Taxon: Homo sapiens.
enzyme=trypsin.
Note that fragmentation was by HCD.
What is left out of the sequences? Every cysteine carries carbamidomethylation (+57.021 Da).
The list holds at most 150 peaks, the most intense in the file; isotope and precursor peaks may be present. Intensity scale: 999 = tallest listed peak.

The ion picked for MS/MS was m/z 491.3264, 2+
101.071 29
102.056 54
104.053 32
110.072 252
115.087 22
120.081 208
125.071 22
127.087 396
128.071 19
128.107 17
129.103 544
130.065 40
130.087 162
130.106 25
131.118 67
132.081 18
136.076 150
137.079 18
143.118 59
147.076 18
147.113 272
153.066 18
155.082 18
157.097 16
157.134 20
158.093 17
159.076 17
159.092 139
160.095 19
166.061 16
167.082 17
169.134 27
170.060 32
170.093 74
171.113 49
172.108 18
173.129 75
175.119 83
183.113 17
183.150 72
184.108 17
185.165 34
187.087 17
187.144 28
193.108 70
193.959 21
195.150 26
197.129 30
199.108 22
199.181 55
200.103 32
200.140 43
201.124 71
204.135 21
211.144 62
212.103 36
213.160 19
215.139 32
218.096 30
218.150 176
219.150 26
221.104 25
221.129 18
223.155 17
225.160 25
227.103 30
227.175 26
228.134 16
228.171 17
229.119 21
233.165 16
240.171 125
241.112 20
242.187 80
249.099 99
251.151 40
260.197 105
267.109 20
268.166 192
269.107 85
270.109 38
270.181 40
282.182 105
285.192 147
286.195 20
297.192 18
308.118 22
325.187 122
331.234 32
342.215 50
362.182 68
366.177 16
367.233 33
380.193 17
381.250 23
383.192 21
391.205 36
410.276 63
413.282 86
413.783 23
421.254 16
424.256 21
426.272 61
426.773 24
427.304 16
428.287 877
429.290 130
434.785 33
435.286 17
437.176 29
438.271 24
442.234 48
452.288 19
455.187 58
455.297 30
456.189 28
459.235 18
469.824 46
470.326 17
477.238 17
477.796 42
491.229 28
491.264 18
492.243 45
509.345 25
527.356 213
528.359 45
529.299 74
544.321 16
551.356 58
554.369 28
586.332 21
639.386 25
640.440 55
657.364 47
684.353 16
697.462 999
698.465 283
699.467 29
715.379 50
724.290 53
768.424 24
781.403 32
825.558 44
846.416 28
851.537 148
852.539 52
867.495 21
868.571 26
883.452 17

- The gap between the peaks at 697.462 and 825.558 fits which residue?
  The observed gap, 128.096, agrees with the residue mass of lysine (K), 128.095.

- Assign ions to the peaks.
  147.113 y1; 218.150 y2; 331.234 y3; 428.287 y4; 527.356 y5; 640.440 y6; 697.462 y7; 825.558 y8; 413.282 y8++; 157.097 b1; 285.192 b2; 342.215 b3; 455.297 b4; 554.369 b5; 130.087 y1-NH3; 200.140 y2-H2O; 201.124 y2-NH3; 410.276 y4-H2O; 268.166 b2-NH3; 325.187 b3-NH3; 438.271 b4-NH3; 219.150 b4-H2O++; 129.103 a1; 427.304 a4; 143.118 GI-CO internal; 169.134 VP-CO internal; 171.113 GI internal; 183.150 PL-CO internal; 185.165 IV-CO internal; 197.129 VP internal; 211.144 PL internal; 213.160 IV internal; 270.181 GIV internal; 282.182 PLA internal; 367.233 GIVP internal; 381.250 VPLA internal; 130.106 a1 M+1; 286.195 b2 M+1; 413.783 y8++ M+1; 429.290 y4 M+1; 528.359 y5 M+1; 698.465 y7 M+1; 699.467 y7 M+2

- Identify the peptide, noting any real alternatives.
  (carb)-LKGIVPLAK
Reliability: 0.99
Next best: none in contention

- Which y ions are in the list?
  y1, y2, y3, y4, y5, y6, y7 and y8.

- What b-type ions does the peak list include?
  b1, b2, b3, b4 and b5.

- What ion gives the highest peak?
  At m/z 697.462 the ion is y7, which denotes the last 7 residues (GIVPLAK), charge 1+.